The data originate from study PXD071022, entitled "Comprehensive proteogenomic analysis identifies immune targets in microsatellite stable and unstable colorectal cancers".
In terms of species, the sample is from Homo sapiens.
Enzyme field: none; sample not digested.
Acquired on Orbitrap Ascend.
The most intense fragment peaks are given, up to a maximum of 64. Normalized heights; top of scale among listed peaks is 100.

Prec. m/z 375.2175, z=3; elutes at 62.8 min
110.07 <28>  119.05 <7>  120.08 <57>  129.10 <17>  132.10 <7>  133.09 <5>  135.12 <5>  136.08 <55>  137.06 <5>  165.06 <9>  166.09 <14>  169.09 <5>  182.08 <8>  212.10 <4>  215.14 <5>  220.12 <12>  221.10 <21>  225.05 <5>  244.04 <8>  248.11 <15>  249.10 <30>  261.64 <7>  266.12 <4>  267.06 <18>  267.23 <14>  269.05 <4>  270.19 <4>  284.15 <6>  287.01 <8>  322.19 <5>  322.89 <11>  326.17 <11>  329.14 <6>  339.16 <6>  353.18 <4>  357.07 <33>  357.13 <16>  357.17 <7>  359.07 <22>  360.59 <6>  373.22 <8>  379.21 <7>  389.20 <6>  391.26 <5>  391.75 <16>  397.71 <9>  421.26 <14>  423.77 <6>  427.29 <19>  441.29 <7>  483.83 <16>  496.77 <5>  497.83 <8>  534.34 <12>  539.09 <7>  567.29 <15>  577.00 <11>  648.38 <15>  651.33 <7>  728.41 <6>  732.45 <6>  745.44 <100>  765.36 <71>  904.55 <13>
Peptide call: LQHPNIVRF
Reliability: almost certain
Precursor mass error: +0.8 ppm; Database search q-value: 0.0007; Order not fixed by the main ion series: L1-H3
Peak annotations:
110.07 <28>[imm(H)]  119.05 <7>[n/a]  120.08 <57>[imm(F)]  129.10 <17>[n/a]  132.10 <7>[n/a]  133.09 <5>[n/a]  135.12 <5>[n/a]  136.08 <55>[n/a]  137.06 <5>[n/a]  165.06 <9>[n/a]  166.09 <14>[y1]  169.09 <5>[n/a]  182.08 <8>[n/a]  212.10 <4>[n/a]  215.14 <5>[n/a]  220.12 <12>[n/a]  221.10 <21>[n/a]  225.05 <5>[n/a]  244.04 <8>[n/a]  248.11 <15>[n/a]  249.10 <30>[n/a]  261.64 <7>[n/a]  266.12 <4>[n/a]  267.06 <18>[n/a]  267.23 <14>[n/a]  269.05 <4>[n/a]  270.19 <4>[n/a]  284.15 <6>[n/a]  287.01 <8>[n/a]  322.19 <5>[y2]  322.89 <11>[n/a]  326.17 <11>[n/a]  329.14 <6>[n/a]  339.16 <6>[n/a]  353.18 <4>[n/a]  357.07 <33>[n/a]  357.13 <16>[n/a]  357.17 <7>[n/a]  359.07 <22>[n/a]  360.59 <6>[n/a]  373.22 <8>[y6 2+]  379.21 <7>[b3]  389.20 <6>[n/a]  391.26 <5>[n/a]  391.75 <16>[n/a]  397.71 <9>[n/a]  421.26 <14>[y3]  423.77 <6>[n/a]  427.29 <19>[n/a]  441.29 <7>[n/a]  483.83 <16>[n/a]  496.77 <5>[n/a]  497.83 <8>[n/a]  534.34 <12>[y4]  539.09 <7>[n/a]  567.29 <15>[n/a]  577.00 <11>[n/a]  648.38 <15>[y5]  651.33 <7>[n/a]  728.41 <6>[y6-NH3]  732.45 <6>[n/a]  745.44 <100>[y6]  765.36 <71>[n/a]  904.55 <13>[n/a]